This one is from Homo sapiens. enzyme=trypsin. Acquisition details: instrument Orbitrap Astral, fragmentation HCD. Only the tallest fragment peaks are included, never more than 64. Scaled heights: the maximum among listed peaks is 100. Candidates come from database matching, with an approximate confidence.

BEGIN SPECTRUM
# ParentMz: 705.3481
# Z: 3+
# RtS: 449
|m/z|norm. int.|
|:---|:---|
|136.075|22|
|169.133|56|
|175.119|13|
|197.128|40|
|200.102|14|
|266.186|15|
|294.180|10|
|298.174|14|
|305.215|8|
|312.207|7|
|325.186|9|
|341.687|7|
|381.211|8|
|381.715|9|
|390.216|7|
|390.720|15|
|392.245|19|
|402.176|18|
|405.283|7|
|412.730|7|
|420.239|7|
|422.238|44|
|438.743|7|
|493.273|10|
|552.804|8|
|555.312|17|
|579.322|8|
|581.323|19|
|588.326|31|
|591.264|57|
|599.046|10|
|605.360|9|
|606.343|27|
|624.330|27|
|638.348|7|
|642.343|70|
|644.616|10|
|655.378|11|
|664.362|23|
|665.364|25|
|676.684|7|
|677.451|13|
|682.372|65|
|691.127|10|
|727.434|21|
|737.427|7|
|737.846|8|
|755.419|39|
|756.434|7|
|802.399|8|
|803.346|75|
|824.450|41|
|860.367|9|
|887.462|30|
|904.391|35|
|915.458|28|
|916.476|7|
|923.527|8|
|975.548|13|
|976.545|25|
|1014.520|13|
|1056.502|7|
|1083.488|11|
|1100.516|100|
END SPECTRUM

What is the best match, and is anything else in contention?
1. [TMTpro]-SYSLC[Carbamidomethyl]VPVTPDAGC[Carbamidomethyl]GAR	99%

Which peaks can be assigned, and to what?
1100.516 (y11); 803.346 (y8); 642.343 (b3); 591.264 (y6); 169.133 (internal VP-CO); 197.128 (internal VP); 755.419 (b4); 904.391 (y9); 887.462 (a5); 915.458 (b5); 624.330 (b3-H2O); 136.075 (immonium Y); 727.434 (a4); 392.245 (b1); 402.176 (y8²⁺); 555.312 (b2); 298.174 (internal PVT); 1014.520 (b6); 175.119 (y1); 1083.488 (y11-NH3); 305.215 (whole tag); 737.427 (b4-H2O)

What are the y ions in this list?
y1, y6, y8, y9 and y11.

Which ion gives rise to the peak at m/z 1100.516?
m/z 1100.516: y11, the last 11 residues (PVTPDAGCGAR), charge 1+.

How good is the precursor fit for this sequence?
We calculate m/z 705.3492, so the error is -1.5 ppm.